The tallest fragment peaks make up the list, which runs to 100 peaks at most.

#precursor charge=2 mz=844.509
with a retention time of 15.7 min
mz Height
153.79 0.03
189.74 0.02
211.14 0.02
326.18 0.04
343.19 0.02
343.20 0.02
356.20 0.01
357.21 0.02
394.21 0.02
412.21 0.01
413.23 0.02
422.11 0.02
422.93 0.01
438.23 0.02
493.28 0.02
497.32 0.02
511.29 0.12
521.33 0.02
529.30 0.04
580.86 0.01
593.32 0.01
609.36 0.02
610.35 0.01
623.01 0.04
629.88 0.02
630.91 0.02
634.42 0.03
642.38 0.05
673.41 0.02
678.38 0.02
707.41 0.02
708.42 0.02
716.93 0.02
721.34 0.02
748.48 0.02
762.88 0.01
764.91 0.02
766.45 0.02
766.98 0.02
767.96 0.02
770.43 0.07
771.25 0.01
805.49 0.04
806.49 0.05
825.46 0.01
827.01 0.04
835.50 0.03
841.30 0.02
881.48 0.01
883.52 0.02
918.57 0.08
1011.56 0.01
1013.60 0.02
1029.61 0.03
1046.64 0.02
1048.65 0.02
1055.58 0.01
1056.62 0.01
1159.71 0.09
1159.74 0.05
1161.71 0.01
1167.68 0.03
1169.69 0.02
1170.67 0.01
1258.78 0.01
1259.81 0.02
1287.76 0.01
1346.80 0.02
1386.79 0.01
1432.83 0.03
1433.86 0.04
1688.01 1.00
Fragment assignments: y4 521.33, y5 +I 634.42, y6 +N 748.48, y7 +G 805.49, y8 +L 918.57, y9 +Q 1046.64, y10 +L 1159.71, y11 +V 1258.78, y11²⁺ 629.88, y12²⁺ +S 673.41, y13 +S 1432.83, y13²⁺ 716.93, y14²⁺ +V 766.45, b3 +[Carbamidomethyl]-VVS 343.20, b5 +SV 529.30, b6 +L 642.38, b7 +Q 770.43, b8 +L 883.52, b11 +GNI 1167.68, y9-NH3 1029.61, y13-NH3²⁺ 708.42, b4-H2O 412.21, b5-H2O 511.29, p-H2O²⁺ 835.50, p 1688.01
Peptide: [Carbamidomethyl]-VVSSVLQLGNIVFKK
Confidence: probable, 90%
Formula: C78H134N20O21
Calculated monoisotopic mass: 1687.0032 Da
Backbone bonds with an ion: 11 of 14
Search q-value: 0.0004
Source protein: Myosin-11 (Myh11, O08638)
Position in protein: 349-363
Taxon: Mus musculus
Measured neutral mass: 1687.003 Da
Order not fixed by the main ion series: V12-K15

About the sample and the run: Sample source (organism): Mus musculus. Sample conditions: material: sperm; genotype: wild type; extract: urea lysate, trypsin digest. enzyme=trypsin. Data were collected on timsTOF Pro.